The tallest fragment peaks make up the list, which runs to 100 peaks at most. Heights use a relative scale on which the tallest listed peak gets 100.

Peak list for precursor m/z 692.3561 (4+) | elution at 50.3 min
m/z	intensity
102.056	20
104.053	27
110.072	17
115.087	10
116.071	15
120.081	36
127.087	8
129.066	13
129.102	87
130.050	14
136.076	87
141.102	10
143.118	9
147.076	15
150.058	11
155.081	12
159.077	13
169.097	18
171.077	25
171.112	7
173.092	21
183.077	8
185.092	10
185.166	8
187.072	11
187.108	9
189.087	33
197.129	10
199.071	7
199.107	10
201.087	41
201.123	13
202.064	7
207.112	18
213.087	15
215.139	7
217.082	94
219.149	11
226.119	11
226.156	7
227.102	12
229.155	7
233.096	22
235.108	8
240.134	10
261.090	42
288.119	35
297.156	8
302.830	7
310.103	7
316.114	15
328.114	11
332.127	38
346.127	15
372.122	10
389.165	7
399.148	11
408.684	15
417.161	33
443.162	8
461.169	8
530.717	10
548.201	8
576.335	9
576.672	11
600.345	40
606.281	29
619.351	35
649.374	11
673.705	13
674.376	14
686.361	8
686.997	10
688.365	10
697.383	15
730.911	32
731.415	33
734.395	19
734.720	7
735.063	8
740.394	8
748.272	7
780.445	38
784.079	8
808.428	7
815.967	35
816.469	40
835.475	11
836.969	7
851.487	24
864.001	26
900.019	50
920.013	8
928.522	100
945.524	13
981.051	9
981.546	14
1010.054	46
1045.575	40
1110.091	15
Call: TDAEMEAYGPAAVYLRKPEKERIE [90%]
PTMs: none
Molecular formula: C121H192N32O40S
Theoretical neutral mass: 2765.3694 Da
Error: +9.3 ppm
Matched intensity: 68%
Bond coverage: 13 of 23
Measured neutral mass: 2765.395 Da
Order not shown by the fragments: T1-D2, Y14-E19, K20-E24
Assignments:
mz,ion
674.376,y5
730.911,y11^2
780.445,y12^2 +V
815.967,y13^2 +A
851.487,y14^2 +A
900.019,y15^2 +P
600.345,y15^3
928.522,y16^2 +G
619.351,y16^3
1010.054,y17^2 +Y
673.705,y17^3
1045.575,y18^2 +A
697.383,y18^3
1110.091,y19^2 +E
740.394,y19^3
784.079,y20^3 +M
217.082,b2 +TD
288.119,b3 +A
417.161,b4 +E
548.201,b5 +M
130.050,y1-18
920.013,y16-17^2
199.071,b2-18
399.148,b4-18
189.087,a2
389.165,a4
127.087,int(GP-28)
141.102,int(PA-28)
143.118,int(AV-28)
155.081,int(GP)
159.077,int(DA-28)
169.097,int(PA)
171.112,int(AV)
173.092,int(AE-28)
183.077,int(AE-18)
187.072,int(DA)
199.107,int(PE-28)
201.087,int(AE)
207.112,int(AY-28)
226.119,int(GPA)
226.156,int(KP)
227.102,int(PE)
233.096,int(EM-28)
235.108,int(AY)
240.134,int(PAA)
261.090,int(EM)
297.156,int(GPAA)
316.114,int(DAE)
332.127,int(AEM)
461.169,int(AEME)
102.056,E immonium
104.053,M immonium
136.076,Y immonium
731.415,y11^2+i
816.469,y13^2+i

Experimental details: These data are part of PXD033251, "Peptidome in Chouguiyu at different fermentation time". Taxon: Siniperca chuatsi. Fish homogenised in 0.01 M HCl, ethanol precipitation of protein, desalting, lyophilisation, Oasis HLB and MCX cleanup; Easy-nLC 1200 C18 90 min gradient, Q Exactive HF-X positive mode, m/z 350-1500, data-dependent top-20 MS/MS. The experiment did not involve protease digestion of the sample. Fragmentation technique: HCD.